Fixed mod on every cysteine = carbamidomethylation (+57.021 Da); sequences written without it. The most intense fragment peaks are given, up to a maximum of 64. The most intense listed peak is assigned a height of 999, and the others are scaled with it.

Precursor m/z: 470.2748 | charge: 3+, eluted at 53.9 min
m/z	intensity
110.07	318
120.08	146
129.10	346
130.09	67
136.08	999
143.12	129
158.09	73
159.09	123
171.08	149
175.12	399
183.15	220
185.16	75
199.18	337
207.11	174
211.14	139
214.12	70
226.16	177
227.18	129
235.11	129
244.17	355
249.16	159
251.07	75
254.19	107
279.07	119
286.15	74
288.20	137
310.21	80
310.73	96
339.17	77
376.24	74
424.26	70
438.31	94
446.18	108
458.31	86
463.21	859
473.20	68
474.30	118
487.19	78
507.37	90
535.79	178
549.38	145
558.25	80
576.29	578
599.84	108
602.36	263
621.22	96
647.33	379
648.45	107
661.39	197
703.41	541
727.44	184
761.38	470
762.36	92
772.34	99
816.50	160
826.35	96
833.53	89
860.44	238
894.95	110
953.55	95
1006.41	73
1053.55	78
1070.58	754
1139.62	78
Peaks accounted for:
175.12,y1
463.21,y3
576.29,y4
647.33,y5
761.38,y6
860.44,y7
1070.58,y9
535.79,y9++
599.84,y10++
211.14,b2
549.38,b5
648.45,b6
833.53,b8
158.09,y1-NH3
286.15,y2-NH3
446.18,y3-NH3
1053.55,y9-NH3
816.50,b8-NH3
183.15,a2
214.12,int VN
226.16,int PK
310.21,int PLV
424.26,int PLVN
438.31,int KPLV
Top hit: LPKPLVNALCQR
Match confidence: 0.99
Runners-up: none
Formula: C62H109N19O16S | Intensity explained: 46% | Bond coverage: 8 of 11 | Neutral mass: 1407.803 Da

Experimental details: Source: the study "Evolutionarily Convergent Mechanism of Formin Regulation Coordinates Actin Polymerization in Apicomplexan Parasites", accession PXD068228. Species: Toxoplasma gondii ME49. Recorded for this sample: strain: ME49; extract: in-gel tryptic digest. Enzyme: trypsin. The experiment used Orbitrap Eclipse as its mass spectrometer.